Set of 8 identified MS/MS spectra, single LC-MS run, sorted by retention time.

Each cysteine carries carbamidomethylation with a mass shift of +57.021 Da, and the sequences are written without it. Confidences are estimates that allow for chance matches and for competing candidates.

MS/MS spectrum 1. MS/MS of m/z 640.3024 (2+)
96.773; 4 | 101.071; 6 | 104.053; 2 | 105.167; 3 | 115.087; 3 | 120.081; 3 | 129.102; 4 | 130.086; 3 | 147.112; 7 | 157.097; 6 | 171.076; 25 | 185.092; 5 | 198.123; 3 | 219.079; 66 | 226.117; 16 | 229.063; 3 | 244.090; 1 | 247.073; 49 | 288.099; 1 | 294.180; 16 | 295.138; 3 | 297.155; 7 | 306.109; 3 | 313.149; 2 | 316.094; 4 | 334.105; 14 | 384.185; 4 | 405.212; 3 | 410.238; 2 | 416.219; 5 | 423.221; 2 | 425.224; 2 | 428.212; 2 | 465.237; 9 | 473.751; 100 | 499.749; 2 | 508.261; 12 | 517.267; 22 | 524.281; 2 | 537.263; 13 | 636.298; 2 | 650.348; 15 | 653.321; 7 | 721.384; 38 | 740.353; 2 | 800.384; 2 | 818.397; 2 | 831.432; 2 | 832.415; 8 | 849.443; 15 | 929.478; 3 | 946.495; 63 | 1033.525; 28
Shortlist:
#1 DMSPQALNEFK (near certain)
Calculated monoisotopic mass: 1278.5914 Da
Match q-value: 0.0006
Peak assignments:
- 473.75: y8^2+
- 219.08: a2
- 946.50: y8
- 247.07: b2
- 721.38: y6
- 1033.53: y9
- 517.27: y9^2+
- 294.18: y2
- 226.12: int(PQ)
- 650.35: y5
- 849.44: y7
- 334.11: b3
- 537.26: y4
- 508.26: y9-H2O^2+
- 465.24: y8-NH3^2+
- 832.42: y7-NH3
- 147.11: y1
- 653.32: int(PQALNE)
- 297.16: int(PQA)
- 157.10: int(SP-CO)
- 101.07: Q immonium
- 185.09: int(SP)
- 416.22: y7-H2O^2+
- 316.09: b3-H2O
- 129.10: y1-H2O
- 384.19: int(SPQA)
- 295.14: int(SPQ-H2O)
- 130.09: y1-NH3
- 306.11: a3
- 229.06: b2-H2O
- 198.12: int(PQ-CO)
- 120.08: F immonium
- 405.21: y3-H2O
- 425.22: y7^2+
- 410.24: int(PQAL)
- 104.05: M immonium
- 313.15: int(SPQ)
- 524.28: int(PQALN)
- 423.22: y3
- 428.21: int(ALNE)
- 831.43: y7-H2O
- 244.09: int(NE)

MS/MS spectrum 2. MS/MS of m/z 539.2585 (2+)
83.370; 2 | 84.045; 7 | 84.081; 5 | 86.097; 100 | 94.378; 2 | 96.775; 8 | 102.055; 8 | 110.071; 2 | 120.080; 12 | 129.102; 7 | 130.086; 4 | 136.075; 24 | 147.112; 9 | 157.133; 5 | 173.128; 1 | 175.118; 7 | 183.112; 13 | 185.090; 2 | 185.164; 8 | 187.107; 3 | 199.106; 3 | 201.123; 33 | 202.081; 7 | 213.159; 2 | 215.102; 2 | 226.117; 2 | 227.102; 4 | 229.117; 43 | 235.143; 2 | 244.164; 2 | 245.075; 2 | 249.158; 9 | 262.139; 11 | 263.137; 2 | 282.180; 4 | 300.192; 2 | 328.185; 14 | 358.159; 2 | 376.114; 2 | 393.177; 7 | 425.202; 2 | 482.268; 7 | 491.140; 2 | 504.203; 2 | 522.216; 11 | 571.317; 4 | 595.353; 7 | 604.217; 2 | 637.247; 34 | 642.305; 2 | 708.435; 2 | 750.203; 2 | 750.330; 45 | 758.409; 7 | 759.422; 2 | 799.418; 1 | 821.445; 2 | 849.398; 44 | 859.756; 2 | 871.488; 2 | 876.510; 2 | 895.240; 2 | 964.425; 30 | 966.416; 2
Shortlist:
#1 LDVLDEMDK (near certain)
Calculated monoisotopic mass: 1076.5060 Da
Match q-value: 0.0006
Peak assignments:
- 86.10: L/I immonium
- 750.33: y6
- 849.40: y7
- 229.12: b2
- 637.25: y5
- 201.12: a2
- 964.43: y8
- 328.19: b3
- 522.22: y4
- 262.14: y2
- 147.11: y1
- 102.06: E immonium
- 185.16: int(VL-CO)
- 393.18: y3
- 129.10: y1-H2O
- 84.05: E-H2O immonium
- 84.08: K-NH3 immonium
- 130.09: y1-NH3
- 187.11: int(DV-CO)
- 245.08: int(DE)
- 358.16: int(LDE)
- 491.14: int(DEMD)
- 215.10: int(DV)
- 376.11: int(DEM)
- 425.20: y7^2+
- 300.19: a3
- 213.16: int(VL)

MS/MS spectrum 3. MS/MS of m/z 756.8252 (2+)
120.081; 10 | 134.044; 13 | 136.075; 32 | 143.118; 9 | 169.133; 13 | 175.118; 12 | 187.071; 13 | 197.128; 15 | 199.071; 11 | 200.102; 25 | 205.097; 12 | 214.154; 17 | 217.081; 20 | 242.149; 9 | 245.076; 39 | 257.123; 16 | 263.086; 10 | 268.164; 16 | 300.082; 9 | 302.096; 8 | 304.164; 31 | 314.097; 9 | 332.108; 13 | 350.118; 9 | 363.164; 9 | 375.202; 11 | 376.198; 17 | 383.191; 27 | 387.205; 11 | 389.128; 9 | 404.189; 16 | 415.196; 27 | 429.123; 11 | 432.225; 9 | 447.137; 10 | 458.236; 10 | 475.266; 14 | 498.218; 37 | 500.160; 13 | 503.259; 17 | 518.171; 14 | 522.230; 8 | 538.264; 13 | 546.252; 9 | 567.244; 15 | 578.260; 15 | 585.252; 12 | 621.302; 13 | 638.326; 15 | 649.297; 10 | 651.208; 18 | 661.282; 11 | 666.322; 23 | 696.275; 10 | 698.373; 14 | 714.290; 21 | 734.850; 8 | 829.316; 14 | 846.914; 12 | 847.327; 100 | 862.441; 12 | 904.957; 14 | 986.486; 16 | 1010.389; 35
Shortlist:
#1 AQGFVYPVADDSED (near certain)
Calculated monoisotopic mass: 1511.6416 Da
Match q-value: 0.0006
Peak assignments:
- 847.33: y8
- 245.08: y2-H2O
- 498.22: int(PVADD)
- 1010.39: y9
- 136.08: Y immonium
- 304.16: int(GFV)
- 383.19: int(PVAD)
- 200.10: b2
- 666.32: b6
- 651.21: y6
- 376.20: a4
- 503.26: b5
- 404.19: b4
- 268.16: int(PVA)
- 257.12: b3
- 638.33: a6
- 829.32: y8-H2O
- 475.27: a5
- 134.04: y1
- 332.11: y3-H2O
- 585.25: int(PVADDS)
- 862.44: b8
- 649.30: b6-NH3
- 263.09: y2
- 447.14: y4-H2O
- 120.08: F immonium
- 350.12: y3
- 389.13: int(ADDS)
- 432.23: int(QGFV)
- 302.10: int(ADD)

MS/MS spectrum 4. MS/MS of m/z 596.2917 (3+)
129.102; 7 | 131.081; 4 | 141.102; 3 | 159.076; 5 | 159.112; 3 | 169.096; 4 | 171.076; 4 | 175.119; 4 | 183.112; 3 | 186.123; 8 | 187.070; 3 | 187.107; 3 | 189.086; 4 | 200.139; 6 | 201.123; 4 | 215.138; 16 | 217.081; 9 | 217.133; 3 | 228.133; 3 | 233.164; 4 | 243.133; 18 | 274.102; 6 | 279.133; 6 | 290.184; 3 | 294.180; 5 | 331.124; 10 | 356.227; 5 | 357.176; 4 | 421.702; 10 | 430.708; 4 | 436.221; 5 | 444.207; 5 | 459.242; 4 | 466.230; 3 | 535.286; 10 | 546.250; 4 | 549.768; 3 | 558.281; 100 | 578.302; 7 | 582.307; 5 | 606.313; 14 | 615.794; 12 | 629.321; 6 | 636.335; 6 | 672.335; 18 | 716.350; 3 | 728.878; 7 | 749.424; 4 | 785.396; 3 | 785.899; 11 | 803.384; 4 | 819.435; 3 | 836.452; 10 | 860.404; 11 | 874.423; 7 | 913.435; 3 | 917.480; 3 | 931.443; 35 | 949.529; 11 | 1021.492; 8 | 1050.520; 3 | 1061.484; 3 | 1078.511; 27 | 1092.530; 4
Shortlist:
#1 TDNLLDPFPEEANRR (near certain)
Calculated monoisotopic mass: 1785.8646 Da
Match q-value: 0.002
Peak assignments:
- 558.28: y9^2+
- 672.34: y11^2+
- 615.79: y10^2+
- 785.90: y13^2+
- 331.12: b3
- 217.08: b2
- 728.88: y12^2+
- 436.22: y7^2+
- 444.21: b4
- 189.09: a2
- 175.12: y1
- 549.77: y9-NH3^2+

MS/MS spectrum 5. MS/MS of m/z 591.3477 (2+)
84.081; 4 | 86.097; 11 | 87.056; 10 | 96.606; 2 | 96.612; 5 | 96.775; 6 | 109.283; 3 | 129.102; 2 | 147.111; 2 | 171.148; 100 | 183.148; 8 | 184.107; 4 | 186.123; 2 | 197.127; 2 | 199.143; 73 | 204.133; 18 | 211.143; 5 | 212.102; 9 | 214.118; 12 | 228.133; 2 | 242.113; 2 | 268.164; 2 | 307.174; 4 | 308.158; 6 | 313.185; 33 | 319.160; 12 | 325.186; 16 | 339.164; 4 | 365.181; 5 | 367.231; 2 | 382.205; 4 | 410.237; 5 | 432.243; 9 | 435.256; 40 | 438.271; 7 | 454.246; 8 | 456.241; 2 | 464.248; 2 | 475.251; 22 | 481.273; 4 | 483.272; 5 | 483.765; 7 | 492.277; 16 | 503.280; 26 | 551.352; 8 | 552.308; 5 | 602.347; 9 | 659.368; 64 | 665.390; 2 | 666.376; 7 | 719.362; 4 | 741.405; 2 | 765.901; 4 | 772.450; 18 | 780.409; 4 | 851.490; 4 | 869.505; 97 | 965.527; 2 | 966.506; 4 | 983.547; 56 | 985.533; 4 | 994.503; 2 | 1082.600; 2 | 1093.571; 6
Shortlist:
#1 VVNPLGVAIDGK (near certain)
Calculated monoisotopic mass: 1180.6816 Da
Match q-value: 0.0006
Peak assignments:
- 171.15: a2
- 869.51: y9
- 199.14: b2
- 659.37: y7
- 983.55: y10
- 435.26: y9^2+
- 313.19: b3
- 503.28: y5
- 204.13: y2
- 772.45: y8
- 325.19: int(NPL)
- 492.28: y10^2+
- 214.12: int(VN)
- 319.16: y3
- 86.10: L/I immonium
- 87.06: N immonium
- 432.24: y4
- 602.35: y6
- 212.10: int(NP)
- 551.35: int(PLGVAI)
- 183.15: int(PL-CO)
- 483.77: y10-NH3^2+
- 438.27: int(PLGVA)
- 410.24: b4
- 211.14: int(PL)
- 483.27: y10-H2O^2+
- 84.08: K-NH3 immonium
- 184.11: int(NP-CO)
- 382.21: int(NPLG)
- 851.49: y9-H2O
- 367.23: int(PLGV)
- 147.11: y1
- 129.10: y1-H2O
- 228.13: int(GVA)
- 268.16: int(PLG)
- 186.12: y2-H2O
- 965.53: y10-H2O

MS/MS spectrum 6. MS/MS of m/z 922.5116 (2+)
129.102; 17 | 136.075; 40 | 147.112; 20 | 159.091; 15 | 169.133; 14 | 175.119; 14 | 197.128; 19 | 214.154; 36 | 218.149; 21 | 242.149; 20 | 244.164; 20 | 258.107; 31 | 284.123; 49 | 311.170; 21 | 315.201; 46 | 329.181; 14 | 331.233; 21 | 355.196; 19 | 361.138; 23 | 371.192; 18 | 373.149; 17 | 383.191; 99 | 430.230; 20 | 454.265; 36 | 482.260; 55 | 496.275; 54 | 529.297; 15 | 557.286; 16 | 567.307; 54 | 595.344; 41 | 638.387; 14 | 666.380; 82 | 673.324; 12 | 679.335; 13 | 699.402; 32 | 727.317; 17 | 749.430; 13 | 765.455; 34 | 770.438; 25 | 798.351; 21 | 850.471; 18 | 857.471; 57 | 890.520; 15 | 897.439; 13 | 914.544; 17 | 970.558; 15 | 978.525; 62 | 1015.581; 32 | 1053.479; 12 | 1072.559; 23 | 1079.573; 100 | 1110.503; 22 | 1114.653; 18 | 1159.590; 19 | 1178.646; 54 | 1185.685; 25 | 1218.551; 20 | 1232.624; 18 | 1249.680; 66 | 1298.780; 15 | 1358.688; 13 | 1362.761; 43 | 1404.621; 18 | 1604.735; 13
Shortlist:
#1 VPADVLAVTGASM(+15.99)ATLLAK (near certain)
Calculated monoisotopic mass: 1843.0125 Da
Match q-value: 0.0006
Peak assignments:
- 1079.57: y11
- 383.19: b4
- 666.38: b7
- 1249.68: y13
- 978.53: y10
- 482.26: b5
- 1178.65: y12
- 496.28: int(PADVL)
- 567.31: int(PADVLA)
- 284.12: int(PAD)
- 1362.76: y14
- 595.34: b6
- 454.27: a5
- 765.46: b8
- 1015.58: y11-CH4SO
- 1185.69: y13-CH4SO
- 218.15: y2
- 331.23: y3
- 147.11: y1
- 197.13: b2
- 355.20: a4
- 850.47: y8
- 129.10: y1-H2O
- 329.18: int(AVTG)
- 638.39: a7
- 169.13: a2

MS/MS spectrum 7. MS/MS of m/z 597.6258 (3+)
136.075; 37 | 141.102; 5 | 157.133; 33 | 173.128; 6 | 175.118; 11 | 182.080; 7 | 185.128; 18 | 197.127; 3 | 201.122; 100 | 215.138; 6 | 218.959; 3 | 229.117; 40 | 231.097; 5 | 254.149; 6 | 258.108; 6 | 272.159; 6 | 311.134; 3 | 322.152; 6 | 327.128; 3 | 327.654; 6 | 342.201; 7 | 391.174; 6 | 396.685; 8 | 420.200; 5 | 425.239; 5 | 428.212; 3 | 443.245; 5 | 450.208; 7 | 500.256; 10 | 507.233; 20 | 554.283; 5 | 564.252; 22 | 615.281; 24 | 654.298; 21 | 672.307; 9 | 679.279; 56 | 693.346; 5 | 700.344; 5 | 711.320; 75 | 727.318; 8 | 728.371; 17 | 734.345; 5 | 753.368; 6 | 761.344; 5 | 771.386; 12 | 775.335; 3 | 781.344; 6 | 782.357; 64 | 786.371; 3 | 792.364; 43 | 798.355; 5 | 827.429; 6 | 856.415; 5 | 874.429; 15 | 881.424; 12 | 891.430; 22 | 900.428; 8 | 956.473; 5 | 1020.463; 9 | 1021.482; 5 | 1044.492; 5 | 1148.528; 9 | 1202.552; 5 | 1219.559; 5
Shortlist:
#1 DILTEAGAEVLDNQM(+15.99)R (near certain)
Calculated monoisotopic mass: 1789.8516 Da
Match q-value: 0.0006
Peak assignments:
- 201.12: a2
- 679.28: y5
- 792.36: y6
- 229.12: b2
- 615.28: y5-CH4SO
- 564.25: y4
- 891.43: y7
- 771.39: b8
- 175.12: y1
- 500.26: y4-CH4SO
- 1020.46: y8
- 1148.53: y10
- 396.69: y6^2+
- 900.43: b9
- 342.20: b3
- 450.21: y3
- 753.37: b8-H2O
- 258.11: int(EAG)
- 827.43: y7-CH4SO
- 322.15: y2
- 215.14: int(LT)
- 231.10: int(TE)
- 1219.56: y11
- 425.24: b4-H2O
- 700.34: b7
- 554.28: b5-H2O
- 956.47: y8-CH4SO
- 443.25: b4
- 1202.55: y11-NH3
- 775.34: y6-NH3
- 197.13: int(LT-H2O)

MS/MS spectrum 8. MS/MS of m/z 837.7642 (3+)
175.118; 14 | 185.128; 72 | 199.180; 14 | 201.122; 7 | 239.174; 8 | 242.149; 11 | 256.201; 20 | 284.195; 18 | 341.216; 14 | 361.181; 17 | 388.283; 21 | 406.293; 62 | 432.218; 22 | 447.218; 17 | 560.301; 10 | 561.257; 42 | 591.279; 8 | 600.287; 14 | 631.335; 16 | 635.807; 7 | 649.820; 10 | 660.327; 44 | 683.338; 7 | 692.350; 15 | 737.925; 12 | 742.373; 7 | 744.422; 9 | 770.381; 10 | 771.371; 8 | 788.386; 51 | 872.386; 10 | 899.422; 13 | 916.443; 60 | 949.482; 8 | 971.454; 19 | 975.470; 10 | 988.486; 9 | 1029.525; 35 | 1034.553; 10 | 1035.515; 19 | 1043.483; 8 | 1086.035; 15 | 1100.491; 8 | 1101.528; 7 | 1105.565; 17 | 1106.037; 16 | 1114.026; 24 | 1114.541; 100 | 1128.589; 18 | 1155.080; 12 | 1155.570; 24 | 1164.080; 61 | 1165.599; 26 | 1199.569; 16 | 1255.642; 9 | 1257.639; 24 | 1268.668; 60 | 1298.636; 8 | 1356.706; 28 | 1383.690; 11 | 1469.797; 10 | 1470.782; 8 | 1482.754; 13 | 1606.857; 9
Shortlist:
#1 AIVGTGDYQHIVEVLQQVEAGER (near certain)
Calculated monoisotopic mass: 2510.2765 Da
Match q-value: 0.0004
Peak assignments:
- 1114.54: y20^2+
- 185.13: b2
- 1164.08: y21^2+
- 916.44: y8
- 788.39: y7
- 660.33: y6
- 561.26: y5
- 1029.53: y9
- 1356.71: y12
- 1257.64: y11
- 1155.57: b11
- 432.22: y4
- 256.20: a3
- 1035.52: y18^2+
- 1128.59: y10
- 284.20: b3
- 361.18: y3
- 1106.04: y20-NH3^2+
- 1086.04: y19^2+
- 692.35: b13^2+
- 175.12: y1
- 341.22: b4
- 899.42: y8-NH3
- 1482.75: b14
- 1155.08: y21-H2O^2+
- 1383.69: b13
- 242.15: int(LQ)
- 770.38: y7-H2O
- 1469.80: y13
- 1606.86: y14
- 949.48: y16^2+
- 683.34: b13-H2O^2+

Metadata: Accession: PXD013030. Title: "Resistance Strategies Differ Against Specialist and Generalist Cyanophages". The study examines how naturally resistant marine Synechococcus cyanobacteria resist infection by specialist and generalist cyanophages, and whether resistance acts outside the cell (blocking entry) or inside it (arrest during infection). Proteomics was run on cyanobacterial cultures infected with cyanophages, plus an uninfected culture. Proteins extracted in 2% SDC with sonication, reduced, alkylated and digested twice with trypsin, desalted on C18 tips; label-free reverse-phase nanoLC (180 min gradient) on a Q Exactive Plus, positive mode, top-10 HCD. Protease used: trypsin. Fragmentation = HCD.